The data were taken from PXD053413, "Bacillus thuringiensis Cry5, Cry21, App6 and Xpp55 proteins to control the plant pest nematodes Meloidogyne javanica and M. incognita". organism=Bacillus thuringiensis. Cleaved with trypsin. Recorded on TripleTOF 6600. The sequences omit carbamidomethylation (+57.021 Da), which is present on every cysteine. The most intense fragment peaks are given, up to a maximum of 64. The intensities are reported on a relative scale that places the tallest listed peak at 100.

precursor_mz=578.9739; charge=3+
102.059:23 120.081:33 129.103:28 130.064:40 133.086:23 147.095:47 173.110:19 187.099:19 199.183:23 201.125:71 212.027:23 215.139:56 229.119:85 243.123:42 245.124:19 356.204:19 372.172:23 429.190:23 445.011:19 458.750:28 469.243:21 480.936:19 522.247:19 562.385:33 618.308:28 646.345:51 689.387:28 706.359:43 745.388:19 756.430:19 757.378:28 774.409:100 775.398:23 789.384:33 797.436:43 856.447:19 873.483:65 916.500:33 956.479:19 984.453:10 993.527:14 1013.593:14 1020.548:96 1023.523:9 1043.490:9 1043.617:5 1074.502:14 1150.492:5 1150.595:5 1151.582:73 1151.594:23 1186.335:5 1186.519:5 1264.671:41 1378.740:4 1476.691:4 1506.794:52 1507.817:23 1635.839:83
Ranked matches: {"VEEILMFVQDEVRK": "firm"}
Modifications: none; Molecular formula: C77H127N19O24S; Calculated mass: 1733.9022 Da; Share of listed intensity explained: 49%; Cleavages seen: 9 of 13; Taxon: Bacillus thuringiensis; Measured neutral mass: 1733.900 Da
What each peak is: 646.345 y5 | 774.409 y6 | 873.483 y7 | 1020.548 y8 | 1151.582 y9 | 1264.671 y10 | 689.387 y11++ | 1506.794 y12 | 1635.839 y13 | 229.119 b2 | 129.103 y1-H2O | 757.378 y6-NH3 | 856.447 y7-NH3 | 745.388 y12-NH3++ | 201.125 a2 | 120.081 imm. F